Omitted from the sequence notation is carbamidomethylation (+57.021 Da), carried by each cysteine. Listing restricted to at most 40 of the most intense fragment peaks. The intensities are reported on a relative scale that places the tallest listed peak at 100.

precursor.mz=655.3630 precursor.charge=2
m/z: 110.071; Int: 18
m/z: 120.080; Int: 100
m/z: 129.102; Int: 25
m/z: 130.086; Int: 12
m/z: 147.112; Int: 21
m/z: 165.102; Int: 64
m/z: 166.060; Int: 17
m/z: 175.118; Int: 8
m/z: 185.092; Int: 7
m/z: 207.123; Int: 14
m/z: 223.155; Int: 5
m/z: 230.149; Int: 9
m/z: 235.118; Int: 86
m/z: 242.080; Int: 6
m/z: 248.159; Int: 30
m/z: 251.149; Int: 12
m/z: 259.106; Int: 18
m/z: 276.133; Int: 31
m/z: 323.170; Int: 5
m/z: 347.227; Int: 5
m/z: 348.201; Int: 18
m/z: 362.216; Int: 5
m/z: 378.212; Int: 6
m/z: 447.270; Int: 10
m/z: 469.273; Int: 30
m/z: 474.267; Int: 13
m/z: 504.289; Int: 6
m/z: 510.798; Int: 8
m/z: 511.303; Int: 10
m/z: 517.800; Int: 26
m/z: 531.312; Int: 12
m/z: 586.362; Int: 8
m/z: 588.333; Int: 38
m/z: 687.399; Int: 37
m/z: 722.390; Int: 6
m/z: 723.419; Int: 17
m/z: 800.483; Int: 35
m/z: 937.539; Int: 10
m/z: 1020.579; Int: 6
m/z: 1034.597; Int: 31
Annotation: 147.112: y1; 248.159: y2; 347.227: y3; 531.312: y5; 588.333: y6; 687.399: y7; 800.483: y8; 937.539: y9; 469.273: y9 2+; 1034.597: y10; 517.800: y10 2+; 276.133: b2; 722.390: b6; 129.102: y1-H2O; 130.086: y1-NH3; 230.149: y2-H2O; 259.106: b2-NH3; 185.092: internal PS; 207.123: internal PH-CO; 223.155: internal HL-CO; 235.118: internal PH; 251.149: internal HL; 348.201: internal PHL; 447.270: internal PHLV; 504.289: internal PHLVG; 110.071: Imm-H; 120.080: Imm-F
Candidate: FQPHLVGPSVTK
Confidence: 99%
Close rivals: none close
PTMs: none; Monoisotopic mass: 1308.7190 Da; Mass error: -5.8 ppm; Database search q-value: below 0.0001; Taxon: Nitrospira moscoviensis; Neutral mass: 1308.711 Da; Order not fixed by the main ion series: F1-Q2, P8-S9

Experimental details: The sample comes from Nitrospira moscoviensis. Sample details: run type: fraction series; strain: M-1; genome: NZ_CP011801.1; material: cells; medium: NOB mineral salts medium with nitrite; setting: membrane bioreactor, steady state; extract: soluble protein fraction, high pH reversed-phase fractionated; fraction: high pH fraction 6. Proteins were subjected to digestion with trypsin. Note that the instrument was Q Exactive.